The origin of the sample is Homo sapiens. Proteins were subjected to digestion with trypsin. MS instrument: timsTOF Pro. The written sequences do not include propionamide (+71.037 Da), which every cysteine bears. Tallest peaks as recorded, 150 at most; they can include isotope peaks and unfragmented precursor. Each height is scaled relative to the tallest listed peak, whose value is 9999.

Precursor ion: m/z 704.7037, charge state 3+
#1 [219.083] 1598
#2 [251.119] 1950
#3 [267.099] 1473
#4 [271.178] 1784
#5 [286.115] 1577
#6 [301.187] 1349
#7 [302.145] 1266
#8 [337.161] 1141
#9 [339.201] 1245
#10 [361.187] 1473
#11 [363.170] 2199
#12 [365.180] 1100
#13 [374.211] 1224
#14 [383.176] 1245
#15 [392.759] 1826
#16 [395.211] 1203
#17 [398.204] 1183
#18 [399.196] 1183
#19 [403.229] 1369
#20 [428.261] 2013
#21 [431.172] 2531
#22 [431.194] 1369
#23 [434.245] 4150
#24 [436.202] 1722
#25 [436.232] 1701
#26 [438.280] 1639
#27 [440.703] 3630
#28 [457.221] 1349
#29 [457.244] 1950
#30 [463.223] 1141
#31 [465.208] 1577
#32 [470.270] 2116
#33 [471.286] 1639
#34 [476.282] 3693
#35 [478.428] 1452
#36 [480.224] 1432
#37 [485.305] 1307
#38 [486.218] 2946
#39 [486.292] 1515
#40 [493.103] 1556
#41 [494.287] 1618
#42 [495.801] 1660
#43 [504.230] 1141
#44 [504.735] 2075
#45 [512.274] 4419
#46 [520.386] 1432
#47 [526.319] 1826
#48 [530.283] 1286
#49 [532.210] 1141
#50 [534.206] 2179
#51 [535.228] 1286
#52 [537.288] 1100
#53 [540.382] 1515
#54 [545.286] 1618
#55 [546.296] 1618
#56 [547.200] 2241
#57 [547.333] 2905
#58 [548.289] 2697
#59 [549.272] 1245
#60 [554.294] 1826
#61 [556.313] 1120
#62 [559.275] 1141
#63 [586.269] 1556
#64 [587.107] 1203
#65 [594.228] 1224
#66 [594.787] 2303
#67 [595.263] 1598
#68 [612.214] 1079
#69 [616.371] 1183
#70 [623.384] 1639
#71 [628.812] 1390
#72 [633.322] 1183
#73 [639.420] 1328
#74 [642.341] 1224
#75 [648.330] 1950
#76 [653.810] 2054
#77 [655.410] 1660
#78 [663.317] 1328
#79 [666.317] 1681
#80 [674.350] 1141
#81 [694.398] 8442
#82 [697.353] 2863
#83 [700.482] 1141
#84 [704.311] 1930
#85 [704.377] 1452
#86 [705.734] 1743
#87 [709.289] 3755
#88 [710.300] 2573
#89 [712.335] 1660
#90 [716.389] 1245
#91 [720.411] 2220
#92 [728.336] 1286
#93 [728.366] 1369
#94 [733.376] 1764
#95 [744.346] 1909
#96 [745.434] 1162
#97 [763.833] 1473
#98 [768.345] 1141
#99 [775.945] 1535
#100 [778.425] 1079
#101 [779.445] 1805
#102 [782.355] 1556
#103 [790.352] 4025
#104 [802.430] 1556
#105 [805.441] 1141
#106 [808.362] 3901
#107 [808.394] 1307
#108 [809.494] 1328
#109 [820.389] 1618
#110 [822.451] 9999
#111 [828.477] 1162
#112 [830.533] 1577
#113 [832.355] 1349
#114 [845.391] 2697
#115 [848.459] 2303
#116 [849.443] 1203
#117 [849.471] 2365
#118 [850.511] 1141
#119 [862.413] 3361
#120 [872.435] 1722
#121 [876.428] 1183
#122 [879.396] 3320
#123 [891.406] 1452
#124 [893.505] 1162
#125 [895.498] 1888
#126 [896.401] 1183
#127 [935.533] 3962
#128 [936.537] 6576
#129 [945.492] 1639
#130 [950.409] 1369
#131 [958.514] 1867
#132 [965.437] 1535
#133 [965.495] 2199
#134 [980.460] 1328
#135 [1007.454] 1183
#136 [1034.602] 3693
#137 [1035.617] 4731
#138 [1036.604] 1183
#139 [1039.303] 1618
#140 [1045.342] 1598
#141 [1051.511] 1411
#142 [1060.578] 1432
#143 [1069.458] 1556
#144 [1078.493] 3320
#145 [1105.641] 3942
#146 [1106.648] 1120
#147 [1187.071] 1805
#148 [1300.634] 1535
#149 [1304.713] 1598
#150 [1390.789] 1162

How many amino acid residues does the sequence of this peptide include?
Residues: 18.

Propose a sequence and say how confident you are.
SEVDMFVAQAVLQFLCLK (99%)

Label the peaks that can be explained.
431.172	b4
434.245	y3
547.333	y4
548.289	int(FLCL)
694.398	y5
709.289	b6
775.945	y13++
790.352	b7-H2O
805.441	y6-NH3
808.362	b7
822.451	y6
879.396	b8
935.533	y7
1007.454	b9
1034.602	y8
1078.493	b10
1105.641	y9
1106.648	y9 13C